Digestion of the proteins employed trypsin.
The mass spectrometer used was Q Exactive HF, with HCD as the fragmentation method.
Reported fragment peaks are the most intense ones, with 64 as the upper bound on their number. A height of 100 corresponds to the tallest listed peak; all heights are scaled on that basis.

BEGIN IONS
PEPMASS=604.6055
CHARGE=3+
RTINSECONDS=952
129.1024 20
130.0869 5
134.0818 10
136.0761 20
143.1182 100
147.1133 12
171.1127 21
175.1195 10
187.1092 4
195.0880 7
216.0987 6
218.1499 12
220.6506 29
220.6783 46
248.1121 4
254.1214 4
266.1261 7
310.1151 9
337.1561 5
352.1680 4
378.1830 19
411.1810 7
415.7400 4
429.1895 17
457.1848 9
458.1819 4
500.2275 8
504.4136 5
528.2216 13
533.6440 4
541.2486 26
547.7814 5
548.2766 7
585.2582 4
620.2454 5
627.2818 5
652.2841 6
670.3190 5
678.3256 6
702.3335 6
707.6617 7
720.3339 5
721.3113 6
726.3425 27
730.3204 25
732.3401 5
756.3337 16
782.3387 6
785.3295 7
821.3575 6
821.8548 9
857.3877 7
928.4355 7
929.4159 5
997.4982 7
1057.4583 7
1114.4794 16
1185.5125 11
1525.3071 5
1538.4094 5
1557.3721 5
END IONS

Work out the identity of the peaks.
147.1133 (y1 +K); 218.1499 (y2 +A); 378.1830 (y3 +C(cam)); 541.2486 (y4 +Y); 756.3337 (y6 +SQ); 857.3877 (y7 +T); 429.1895 (y7^2+); 928.4355 (y8 +A); 1057.4583 (y9 +E); 1114.4794 (y10 +G); 1185.5125 (y11 +A); 821.3575 (y15^2+); 171.1127 (b2 +AV); 627.2818 (b6); 129.1024 (y1-H2O); 130.0869 (y1-NH3); 652.2841 (y5-NH3); 143.1182 (a2); 195.0880 (int. GH); 216.0987 (int. SQ); 266.1261 (int. GHA); 310.1151 (int. DGH); 457.1848 (int. FDGH); 136.0761 (imm(Y)); 821.8548 (y15^2+ M+1)

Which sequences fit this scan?
AVFDGHAGEATSQYC(cam)AK (0.99)